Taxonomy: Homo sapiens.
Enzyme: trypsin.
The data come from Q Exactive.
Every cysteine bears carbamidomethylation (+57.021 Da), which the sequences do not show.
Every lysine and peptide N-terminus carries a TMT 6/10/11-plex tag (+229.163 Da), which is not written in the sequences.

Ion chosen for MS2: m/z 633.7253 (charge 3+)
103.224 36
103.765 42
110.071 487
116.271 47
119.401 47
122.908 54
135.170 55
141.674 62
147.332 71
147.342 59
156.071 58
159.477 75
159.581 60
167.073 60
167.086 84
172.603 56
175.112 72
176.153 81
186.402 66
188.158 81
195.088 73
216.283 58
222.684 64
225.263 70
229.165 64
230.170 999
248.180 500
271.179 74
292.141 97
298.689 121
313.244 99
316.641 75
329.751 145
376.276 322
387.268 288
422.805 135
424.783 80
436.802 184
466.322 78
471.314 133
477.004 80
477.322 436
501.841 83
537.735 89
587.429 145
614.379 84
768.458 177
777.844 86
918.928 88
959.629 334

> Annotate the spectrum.
mz,ion
110.071,imm. H
230.170,cleaved tag
292.141,internal PGH
298.689,y3-H2O^2
376.276,y1
387.268,b3^2
436.802,b4^2
471.314,b5-H2O^2
477.322,y2
587.429,b1
614.379,y3
768.458,y5
959.629,b5

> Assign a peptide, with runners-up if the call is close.
#1 KVSVSATPGHTK (99%)

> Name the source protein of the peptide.
Large subunit GTPase 1 homolog (LSG1, Q9H089), residues 411 to 422.